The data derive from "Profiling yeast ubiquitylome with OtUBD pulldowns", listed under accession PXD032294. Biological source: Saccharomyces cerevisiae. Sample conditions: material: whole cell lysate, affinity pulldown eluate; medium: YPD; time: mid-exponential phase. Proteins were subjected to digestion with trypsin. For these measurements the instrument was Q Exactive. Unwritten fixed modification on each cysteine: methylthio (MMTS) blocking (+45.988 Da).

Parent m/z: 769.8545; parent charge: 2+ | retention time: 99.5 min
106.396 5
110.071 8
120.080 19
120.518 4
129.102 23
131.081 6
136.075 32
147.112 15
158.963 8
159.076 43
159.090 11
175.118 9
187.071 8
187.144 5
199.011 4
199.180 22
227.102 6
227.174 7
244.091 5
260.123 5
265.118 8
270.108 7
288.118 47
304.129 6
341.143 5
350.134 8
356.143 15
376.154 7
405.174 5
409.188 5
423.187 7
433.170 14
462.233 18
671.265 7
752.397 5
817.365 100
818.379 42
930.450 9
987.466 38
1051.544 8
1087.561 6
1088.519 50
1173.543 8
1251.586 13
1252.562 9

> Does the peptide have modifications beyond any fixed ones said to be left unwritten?
None.

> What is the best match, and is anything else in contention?
TGEYTGLPEEWEK (confidence 99%)

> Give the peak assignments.
817.365 -> y6, 1088.519 -> y9, 288.118 -> b3, 159.076 -> b2, 987.466 -> y8, 136.075 -> immonium Y, 129.102 -> y1-H2O, 462.233 -> y3, 356.143 -> internal-PEE, 147.112 -> y1, 433.170 -> b4-H2O, 1251.586 -> y10, 159.090 -> immonium W, 930.450 -> y7, 265.118 -> internal-YT, 350.134 -> internal-GEY, 187.071 -> internal-GE, 671.265 -> internal-PEEWE, 270.108 -> b3-H2O, 227.102 -> internal-PE, 131.081 -> a2, 260.123 -> a3, 409.188 -> y6²⁺